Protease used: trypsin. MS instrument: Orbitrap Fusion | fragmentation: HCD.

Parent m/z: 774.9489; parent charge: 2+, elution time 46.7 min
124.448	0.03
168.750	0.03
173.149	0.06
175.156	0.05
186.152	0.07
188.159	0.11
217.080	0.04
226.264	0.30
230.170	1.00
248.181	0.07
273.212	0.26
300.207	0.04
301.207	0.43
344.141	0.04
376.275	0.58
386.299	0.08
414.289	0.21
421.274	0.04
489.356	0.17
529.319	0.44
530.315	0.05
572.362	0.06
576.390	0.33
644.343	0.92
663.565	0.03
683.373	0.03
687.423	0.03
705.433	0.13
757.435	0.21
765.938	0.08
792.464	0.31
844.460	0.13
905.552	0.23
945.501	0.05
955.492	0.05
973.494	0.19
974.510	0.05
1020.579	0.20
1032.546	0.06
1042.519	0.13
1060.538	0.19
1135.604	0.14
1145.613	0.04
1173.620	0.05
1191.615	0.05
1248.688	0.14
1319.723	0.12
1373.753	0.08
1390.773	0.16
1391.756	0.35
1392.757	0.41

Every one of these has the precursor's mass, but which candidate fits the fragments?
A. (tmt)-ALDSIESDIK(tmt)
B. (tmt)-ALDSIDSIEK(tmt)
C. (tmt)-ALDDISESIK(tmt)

C = (tmt)-ALDDISESIK(tmt). Matched b and y fragment ions: 11 for A, 10 for B and 18 for C.

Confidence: 99%
Interpreted peaks:
- y1, 376.275
- y2, 489.356
- y3, 576.390
- y4, 705.433
- y5, 792.464
- y6, 905.552
- y7, 1020.579
- y8, 1135.604
- y9, 1248.688
- b1, 301.207
- b2, 414.289
- b3, 529.319
- b4, 644.343
- b5, 757.435
- b6, 844.460
- b7, 973.494
- b8, 1060.538
- b9, 1173.620
- y4-H2O, 687.423
- b7-H2O, 955.492
- b8-H2O, 1042.519
- a1, 273.212
- a2, 386.299
- a7, 945.501
- a8, 1032.546
- p-H2O++, 765.938
- int. SE, 217.080
- tag ion, 230.170